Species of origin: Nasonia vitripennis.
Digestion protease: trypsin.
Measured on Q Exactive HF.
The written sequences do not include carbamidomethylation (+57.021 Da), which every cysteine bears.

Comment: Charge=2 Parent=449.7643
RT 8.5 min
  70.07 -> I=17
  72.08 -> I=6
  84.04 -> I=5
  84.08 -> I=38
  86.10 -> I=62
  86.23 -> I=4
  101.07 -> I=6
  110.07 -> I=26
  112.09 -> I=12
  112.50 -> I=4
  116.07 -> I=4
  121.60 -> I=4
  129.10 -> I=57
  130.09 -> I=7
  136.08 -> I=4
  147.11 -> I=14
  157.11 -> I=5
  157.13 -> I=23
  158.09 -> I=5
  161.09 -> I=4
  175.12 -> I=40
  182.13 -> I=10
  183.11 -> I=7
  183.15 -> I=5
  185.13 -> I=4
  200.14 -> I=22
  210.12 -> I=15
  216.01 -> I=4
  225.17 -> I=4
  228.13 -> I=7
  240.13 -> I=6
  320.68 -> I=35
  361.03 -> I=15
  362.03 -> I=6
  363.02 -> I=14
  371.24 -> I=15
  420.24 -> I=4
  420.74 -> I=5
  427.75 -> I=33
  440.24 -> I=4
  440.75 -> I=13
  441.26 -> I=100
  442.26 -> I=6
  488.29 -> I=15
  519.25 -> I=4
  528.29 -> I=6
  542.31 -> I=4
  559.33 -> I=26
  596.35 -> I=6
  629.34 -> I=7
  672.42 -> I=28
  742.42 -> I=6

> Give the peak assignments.
P immonium at 70.07 | Q-NH3 immonium at 84.04 | L/I immonium at 86.10 | Q immonium at 101.07 | R-NH3 immonium at 112.09 | y1-H2O at 157.11 | y1-NH3 at 158.09 | y1 at 175.12 | b3 at 371.24 | parent-NH3^2 at 441.26 | y4 at 528.29 | b5 at 596.35 | y5 at 629.34 | y6 at 742.42

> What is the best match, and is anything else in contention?
* RLTPQQR (confidence 99%)